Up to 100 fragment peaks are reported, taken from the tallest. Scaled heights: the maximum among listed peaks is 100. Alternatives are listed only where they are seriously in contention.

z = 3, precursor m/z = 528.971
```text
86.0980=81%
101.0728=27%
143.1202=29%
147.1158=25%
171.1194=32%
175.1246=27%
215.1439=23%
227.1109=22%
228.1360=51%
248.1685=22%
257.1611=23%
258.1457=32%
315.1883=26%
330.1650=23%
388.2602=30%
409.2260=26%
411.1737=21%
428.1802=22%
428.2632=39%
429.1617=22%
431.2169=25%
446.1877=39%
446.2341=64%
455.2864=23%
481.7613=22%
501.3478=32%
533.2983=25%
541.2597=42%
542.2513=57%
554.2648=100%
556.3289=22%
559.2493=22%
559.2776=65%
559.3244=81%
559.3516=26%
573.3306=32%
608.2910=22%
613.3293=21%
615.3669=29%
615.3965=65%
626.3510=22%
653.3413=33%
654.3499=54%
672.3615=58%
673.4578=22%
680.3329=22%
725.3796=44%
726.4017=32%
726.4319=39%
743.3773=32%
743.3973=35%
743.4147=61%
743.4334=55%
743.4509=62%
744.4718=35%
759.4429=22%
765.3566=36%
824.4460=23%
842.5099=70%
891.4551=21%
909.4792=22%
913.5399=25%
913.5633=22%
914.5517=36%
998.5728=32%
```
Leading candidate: QTSEILAVQNLLQK [0.99]
Intensity explained: 43% | Cleavages seen: 9 of 13 | Protein: Uveal autoantigen with coiled-coil domains and ankyrin repeats (UACA, Q9BZF9) | Residues: 1096-1109 | Organism: Homo sapiens | Order not fixed by the main ion series: Q1-E4, L12-Q13
Peak annotations: 86.0980 L/I immonium | 101.0728 a(1) | 147.1158 y(1) | 257.1611 y(2)-H2O | 258.1457 y(2)-NH3 | 330.1650 SEI internal | 388.2602 y(3) | 428.1802 b(4)-H2O | 429.1617 b(4)-NH3 | 431.2169 TSEI internal | 446.1877 b(4) | 501.3478 y(4) | 541.2597 b(5)-H2O | 542.2513 b(5)-NH3 | 559.2776 b(5) | 615.3965 y(5) | 654.3499 b(6)-H2O | 672.3615 b(6) | 725.3796 b(7)-H2O | 726.4017 y(6)-NH3 | 743.3973 b(7) | 743.4334 y(6) | 824.4460 b(8)-H2O | 842.5099 y(7) | 913.5399 y(8)

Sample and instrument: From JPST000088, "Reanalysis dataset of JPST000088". Taxon: Homo sapiens. The digesting enzyme was trypsin. Data acquired on TripleTOF 5600.